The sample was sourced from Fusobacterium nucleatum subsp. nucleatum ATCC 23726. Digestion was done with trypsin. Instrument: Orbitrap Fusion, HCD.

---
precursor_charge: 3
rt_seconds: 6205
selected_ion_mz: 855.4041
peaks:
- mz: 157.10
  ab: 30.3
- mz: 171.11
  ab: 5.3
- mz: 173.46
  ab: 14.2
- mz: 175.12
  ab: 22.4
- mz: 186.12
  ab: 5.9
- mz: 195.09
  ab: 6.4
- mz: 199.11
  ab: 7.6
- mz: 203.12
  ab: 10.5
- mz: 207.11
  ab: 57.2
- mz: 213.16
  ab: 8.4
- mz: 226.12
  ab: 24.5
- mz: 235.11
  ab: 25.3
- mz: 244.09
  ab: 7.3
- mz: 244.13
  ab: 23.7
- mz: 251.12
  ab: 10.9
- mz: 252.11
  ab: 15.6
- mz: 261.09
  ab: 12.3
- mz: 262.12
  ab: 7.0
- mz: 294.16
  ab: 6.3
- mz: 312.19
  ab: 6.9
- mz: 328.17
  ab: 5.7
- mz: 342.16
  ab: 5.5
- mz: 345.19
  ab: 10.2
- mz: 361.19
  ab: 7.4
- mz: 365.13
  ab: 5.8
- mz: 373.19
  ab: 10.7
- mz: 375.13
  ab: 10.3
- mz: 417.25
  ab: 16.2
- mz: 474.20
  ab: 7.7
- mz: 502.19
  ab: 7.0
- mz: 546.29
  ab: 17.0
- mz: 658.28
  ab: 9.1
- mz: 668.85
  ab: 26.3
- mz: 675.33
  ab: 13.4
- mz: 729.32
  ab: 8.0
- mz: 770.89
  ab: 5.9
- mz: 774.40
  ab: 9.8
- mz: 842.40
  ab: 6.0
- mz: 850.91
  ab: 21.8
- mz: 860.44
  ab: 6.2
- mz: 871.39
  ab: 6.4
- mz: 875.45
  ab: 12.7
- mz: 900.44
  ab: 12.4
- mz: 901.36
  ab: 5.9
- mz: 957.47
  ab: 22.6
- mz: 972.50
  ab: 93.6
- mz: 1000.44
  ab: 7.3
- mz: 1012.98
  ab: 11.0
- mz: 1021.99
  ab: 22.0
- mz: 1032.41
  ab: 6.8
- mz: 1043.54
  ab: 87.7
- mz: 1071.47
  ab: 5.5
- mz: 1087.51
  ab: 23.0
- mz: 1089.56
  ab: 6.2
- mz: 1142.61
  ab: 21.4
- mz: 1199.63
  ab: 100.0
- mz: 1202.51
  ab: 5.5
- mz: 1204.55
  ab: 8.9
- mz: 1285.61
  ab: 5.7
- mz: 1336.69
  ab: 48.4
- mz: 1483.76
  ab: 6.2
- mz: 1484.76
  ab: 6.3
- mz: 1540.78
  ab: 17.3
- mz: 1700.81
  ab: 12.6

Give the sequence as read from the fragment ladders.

The precursor's neutral mass is 2563.190 Da, given m/z 855.4041 and charge 3+.

y ions read from the C-terminal end; the starting point is water plus a proton (19.018):
y1 175.12: +156.10 = R
y3 417.25: +242.13 = a gap that could be E + L/I, or K + N
y4 546.29: +129.04 = E
y5 675.33: +129.04 = E
y6 774.40: +99.07 = V
y7 875.45: +101.05 = T
y8 972.50: +97.05 = P
y9 1043.54: +71.04 = A
y10 1142.61: +99.07 = V
y11 1199.63: +57.02 = G
y12 1336.69: +137.06 = H
y13 1483.76: +147.07 = F
y14 1540.78: +57.02 = G
y15 1700.81: +160.03 = C(+57.02)
Between the last y ion and the whole peptide (MH+): 863.39 = residues left unassigned

b series from the N-terminal end, starting value H+ (1.007):
b? 157.10: +156.09 = a gap that could be R, or G + V
b? 244.13: +87.03 = S

From b 244.13, y 1700.81 and the neutral mass: 620.27 = residues left unassigned

Sequence with mass gaps: <gap 156.09>S<gap 620.27>C[Carbamidomethyl]GFHGVAPTVEE<gap 242.13>R.

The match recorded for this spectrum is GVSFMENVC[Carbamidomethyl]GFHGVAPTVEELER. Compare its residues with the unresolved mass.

GV accounts for the 156.09 gap (calc. 156.090).
FMENV accounts for the 620.27 gap (calc. 620.263).
LE accounts for the 242.13 gap (calc. 242.127).
Total: 2563.184 Da calculated, 2563.190 Da from the precursor.

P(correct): 99%
Fragment assignments: y1 175.12 | y3 417.25 | y4 546.29 | y5 675.33 | y6 774.40 | y7 875.45 | y8 972.50 | y9 1043.54 | y10 1142.61 | y11 1199.63 | y12 1336.69 | y12²⁺ 668.85 | y13 1483.76 | y14 1540.78 | y14²⁺ 770.89 | y15 1700.81 | y15²⁺ 850.91 | y16²⁺ 900.44 | y17²⁺ 957.47 | y18²⁺ 1021.99 | y19²⁺ 1087.51 | y21²⁺ 1204.55 | b2 157.10 | b3 244.13 | y15-NH3²⁺ 842.40 | y18-H2O²⁺ 1012.98 | b3-H2O 226.12 | b4-H2O 373.19 | int. VA 171.11 | int. HG 195.09 | int. PT 199.11 | int. SF-CO 207.11 | int. SF 235.11 | int. EN 244.09 | int. ME 261.09 | int. HGV 294.16 | int. GFH 342.16 | int. C[Carbamidomethyl]GF 365.13 | int. MEN 375.13 | int. C[Carbamidomethyl]GFH 502.19 | y13 isotope 1484.76